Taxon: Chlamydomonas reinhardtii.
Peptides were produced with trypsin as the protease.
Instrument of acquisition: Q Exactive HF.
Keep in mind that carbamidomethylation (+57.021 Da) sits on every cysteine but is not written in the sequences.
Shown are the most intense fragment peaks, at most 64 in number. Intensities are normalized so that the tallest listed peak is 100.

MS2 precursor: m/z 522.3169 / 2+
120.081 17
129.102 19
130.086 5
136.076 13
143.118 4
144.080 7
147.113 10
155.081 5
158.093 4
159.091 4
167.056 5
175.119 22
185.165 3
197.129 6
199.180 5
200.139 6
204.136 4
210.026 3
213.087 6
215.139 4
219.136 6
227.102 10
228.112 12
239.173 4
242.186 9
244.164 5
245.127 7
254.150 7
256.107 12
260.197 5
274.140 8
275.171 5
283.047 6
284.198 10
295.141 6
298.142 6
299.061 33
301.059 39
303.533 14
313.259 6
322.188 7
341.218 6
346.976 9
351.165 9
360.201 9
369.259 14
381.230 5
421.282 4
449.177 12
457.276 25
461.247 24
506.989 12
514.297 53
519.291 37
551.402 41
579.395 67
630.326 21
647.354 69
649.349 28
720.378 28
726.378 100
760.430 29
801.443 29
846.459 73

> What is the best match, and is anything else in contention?
* LAVLGAPFAGK	99%

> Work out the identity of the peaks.
* 120.081 = imm F
* 129.102 = y1-H2O
* 130.086 = y1-NH3
* 147.113 = y1
* 204.136 = y2
* 275.171 = y3
* 284.198 = b3
* 519.291 = y5
* 630.326 = y7-NH3
* 647.354 = y7
* 760.430 = y8

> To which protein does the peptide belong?
Central pair complex 1 (CPC1, Q6J4H1), residues 596 to 606.

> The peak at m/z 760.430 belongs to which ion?
The signal at m/z 760.430 is annotated y8: the last 8 residues (LGAPFAGK), charge 1+.

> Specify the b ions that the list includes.
b3.

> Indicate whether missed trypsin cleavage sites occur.
None.